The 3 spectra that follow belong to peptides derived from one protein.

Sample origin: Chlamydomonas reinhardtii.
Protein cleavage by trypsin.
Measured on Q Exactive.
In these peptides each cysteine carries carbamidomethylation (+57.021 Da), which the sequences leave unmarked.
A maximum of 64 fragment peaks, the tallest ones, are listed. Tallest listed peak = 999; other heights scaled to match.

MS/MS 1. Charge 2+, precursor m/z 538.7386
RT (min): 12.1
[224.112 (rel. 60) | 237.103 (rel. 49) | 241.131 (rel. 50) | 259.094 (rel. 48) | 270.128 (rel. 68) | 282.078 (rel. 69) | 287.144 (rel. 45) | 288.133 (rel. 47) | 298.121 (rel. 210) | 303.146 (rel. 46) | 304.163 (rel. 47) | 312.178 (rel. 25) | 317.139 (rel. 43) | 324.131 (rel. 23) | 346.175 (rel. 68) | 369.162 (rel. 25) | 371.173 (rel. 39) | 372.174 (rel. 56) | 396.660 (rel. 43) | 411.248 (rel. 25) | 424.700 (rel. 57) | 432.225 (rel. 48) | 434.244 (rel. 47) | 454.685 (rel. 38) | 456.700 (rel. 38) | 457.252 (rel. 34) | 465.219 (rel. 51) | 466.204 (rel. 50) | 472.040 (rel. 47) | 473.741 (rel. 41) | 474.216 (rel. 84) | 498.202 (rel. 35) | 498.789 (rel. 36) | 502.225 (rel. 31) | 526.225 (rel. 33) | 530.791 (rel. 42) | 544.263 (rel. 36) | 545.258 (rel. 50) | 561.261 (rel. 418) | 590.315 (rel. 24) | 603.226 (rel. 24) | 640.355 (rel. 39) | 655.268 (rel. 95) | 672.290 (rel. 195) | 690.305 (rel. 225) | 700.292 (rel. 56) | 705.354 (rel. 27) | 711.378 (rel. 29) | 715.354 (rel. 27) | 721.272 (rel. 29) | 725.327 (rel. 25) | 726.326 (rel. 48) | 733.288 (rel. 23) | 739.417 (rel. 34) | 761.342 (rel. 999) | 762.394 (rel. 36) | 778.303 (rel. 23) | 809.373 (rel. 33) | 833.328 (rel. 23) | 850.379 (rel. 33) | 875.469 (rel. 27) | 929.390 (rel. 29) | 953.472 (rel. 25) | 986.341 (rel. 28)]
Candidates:
* EWAEEQER [99%]
Ions assigned: 259.094: int EE, 288.133: a2, 298.121: b2-18, 304.163: y2, 369.162: b3-18, 372.174: y6-18^2, 432.225: y3, 474.216: y7^2, 498.202: b4-18, 561.261: y4, 672.290: y5-18, 690.305: y5, 761.342: y6

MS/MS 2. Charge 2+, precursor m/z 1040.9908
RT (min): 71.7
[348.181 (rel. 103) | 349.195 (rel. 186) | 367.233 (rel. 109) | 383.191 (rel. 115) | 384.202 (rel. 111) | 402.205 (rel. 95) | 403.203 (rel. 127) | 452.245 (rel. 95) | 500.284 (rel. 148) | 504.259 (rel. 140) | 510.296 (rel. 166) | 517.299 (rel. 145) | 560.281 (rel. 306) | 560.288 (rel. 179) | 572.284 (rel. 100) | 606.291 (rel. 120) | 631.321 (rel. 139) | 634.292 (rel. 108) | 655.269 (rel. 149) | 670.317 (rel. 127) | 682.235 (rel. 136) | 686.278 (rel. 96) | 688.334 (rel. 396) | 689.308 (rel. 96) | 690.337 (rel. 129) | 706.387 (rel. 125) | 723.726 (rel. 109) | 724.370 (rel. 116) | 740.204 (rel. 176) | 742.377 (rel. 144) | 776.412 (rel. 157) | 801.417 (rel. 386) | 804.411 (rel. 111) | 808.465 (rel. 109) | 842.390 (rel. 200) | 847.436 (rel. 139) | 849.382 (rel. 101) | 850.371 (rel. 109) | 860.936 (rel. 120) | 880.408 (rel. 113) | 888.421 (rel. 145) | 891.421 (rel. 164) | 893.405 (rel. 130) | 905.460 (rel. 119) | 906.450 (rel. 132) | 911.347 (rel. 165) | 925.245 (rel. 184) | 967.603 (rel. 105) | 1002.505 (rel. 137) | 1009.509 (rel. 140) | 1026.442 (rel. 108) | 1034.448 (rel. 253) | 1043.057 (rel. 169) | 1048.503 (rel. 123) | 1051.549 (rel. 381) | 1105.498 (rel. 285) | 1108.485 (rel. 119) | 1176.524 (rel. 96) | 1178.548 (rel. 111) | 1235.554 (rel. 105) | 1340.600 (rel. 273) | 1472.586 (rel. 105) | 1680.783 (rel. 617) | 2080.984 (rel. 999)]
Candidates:
* EGLTPLMYAAWGCAPNAMK [99%]
Ions assigned: 349.195: y3, 383.191: b4-18, 560.288: y5, 631.321: y6, 724.370: b7-18, 742.377: b7, 891.421: y16^2, 905.460: b8, 1034.448: y9, 1105.498: y10, 1176.524: y11, 1680.783: y15, 2080.984: precursor

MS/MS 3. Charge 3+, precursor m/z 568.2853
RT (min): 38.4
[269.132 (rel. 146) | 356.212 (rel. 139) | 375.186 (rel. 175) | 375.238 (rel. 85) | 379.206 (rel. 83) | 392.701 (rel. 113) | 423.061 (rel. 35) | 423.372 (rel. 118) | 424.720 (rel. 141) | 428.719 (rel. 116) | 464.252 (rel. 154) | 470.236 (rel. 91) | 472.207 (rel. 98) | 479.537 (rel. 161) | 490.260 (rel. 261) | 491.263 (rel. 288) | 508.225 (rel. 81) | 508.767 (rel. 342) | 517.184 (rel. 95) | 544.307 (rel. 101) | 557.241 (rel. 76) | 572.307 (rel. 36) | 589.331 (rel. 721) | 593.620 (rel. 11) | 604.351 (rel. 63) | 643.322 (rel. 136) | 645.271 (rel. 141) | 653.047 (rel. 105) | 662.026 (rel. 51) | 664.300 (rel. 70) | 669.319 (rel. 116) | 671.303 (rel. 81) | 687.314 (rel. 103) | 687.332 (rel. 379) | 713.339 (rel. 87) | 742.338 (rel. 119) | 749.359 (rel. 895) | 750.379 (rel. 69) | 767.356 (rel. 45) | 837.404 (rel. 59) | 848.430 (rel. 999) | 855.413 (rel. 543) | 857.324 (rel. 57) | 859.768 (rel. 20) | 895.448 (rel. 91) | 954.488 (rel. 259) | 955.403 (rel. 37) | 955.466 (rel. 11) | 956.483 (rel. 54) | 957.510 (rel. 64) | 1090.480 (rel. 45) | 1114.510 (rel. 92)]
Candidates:
* SKGGELDPAVCVDSLR [99%]
Ions assigned: 375.186: y6^2, 375.238: y3, 392.701: b8^2, 424.720: y7^2, 490.260: y4, 508.767: y9^2, 544.307: a6, 572.307: b6, 589.331: y5, 669.319: b7-18, 687.332: b7, 749.359: y6, 767.356: b8-17, 837.404: b9-18, 848.430: y7, 855.413: b9, 954.488: b10, 1114.510: b11

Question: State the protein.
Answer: Flagellar associated protein (CHLRE_14g614850v5, A0A2K3CXH6).